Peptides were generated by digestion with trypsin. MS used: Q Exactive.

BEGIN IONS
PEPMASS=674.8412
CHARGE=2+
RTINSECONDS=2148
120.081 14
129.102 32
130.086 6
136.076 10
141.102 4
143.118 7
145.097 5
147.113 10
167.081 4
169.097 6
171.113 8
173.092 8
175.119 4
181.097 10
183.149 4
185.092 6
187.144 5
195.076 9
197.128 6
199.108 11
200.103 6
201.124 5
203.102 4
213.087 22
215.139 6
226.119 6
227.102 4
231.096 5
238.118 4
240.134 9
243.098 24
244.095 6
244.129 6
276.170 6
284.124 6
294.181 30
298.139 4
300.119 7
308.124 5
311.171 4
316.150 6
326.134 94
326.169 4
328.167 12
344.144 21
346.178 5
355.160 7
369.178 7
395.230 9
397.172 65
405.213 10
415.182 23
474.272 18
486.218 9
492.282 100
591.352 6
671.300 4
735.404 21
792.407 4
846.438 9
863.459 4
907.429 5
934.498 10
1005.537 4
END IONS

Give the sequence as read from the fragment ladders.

The neutral mass is 1347.668 Da for the 2+ precursor at m/z 674.8412.

From a start of water plus a proton (19.018), the y ions read from the C-terminal end:
y1 147.113: +128.095 = K
y2 294.181: +147.068 = F
y3 395.230: +101.049 = T
y4 492.282: +97.052 = P
y5 591.352: +99.070 = V
y7 735.404: +144.052 = a gap consistent with G + S
y8 863.459: +128.055 = Q
y9 934.498: +71.039 = A
y10 1005.537: +71.039 = A
From the final y ion to the whole peptide (MH+): 343.14 = a gap of unknown composition

b series, read from the N-terminus, starting from a proton (1.007):
b2 243.098: +242.091 = a gap consistent with N + Q
b3 344.144: +101.046 = T
b4 415.182: +71.038 = A
b5 486.218: +71.036 = A
b7 671.300: +185.082 = a gap consistent with A + N, or G + Q

Between the cleavages of b 671.300 and y 735.404, by the precursor mass: 57.02 = G
Between the cleavages of b 671.300 and y 591.352, by the precursor mass: 87.03 = S

Putting the steps together: {242.091}TAAQGSVPTFK. This is not a full sequence.

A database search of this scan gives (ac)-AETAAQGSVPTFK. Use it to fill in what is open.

242.091 Da is (ac)-AE, whose residues add up to 242.090.
Calculated mass 1347.667 Da; observed 1347.668 Da.

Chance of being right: 99%
Peak annotations: y1 (147.113), y2 (294.181), y3 (395.230), y4 (492.282), y5 (591.352), y7 (735.404), y8 (863.459), y9 (934.498), y10 (1005.537), b2 (243.098), b3 (344.144), b4 (415.182), b5 (486.218), b7 (671.300), y1-H2O (129.102), y1-NH3 (130.086), y2-H2O (276.170), y4-H2O (474.272), y8-NH3 (846.438), b3-H2O (326.134), b4-H2O (397.172), a3 (316.150), internal-TA-CO (145.097), internal-PT-CO (171.113), internal-TA (173.092), internal-PT-H2O (181.097), internal-VP (197.128), internal-PT (199.108), internal-AQ (200.103), internal-ET-CO (203.102), internal-ET-H2O (213.087), internal-TAA-H2O (226.119), internal-ET (231.096), internal-TAA (244.129), internal-PTF-H2O (328.167), internal-PTF (346.178), F immonium (120.081)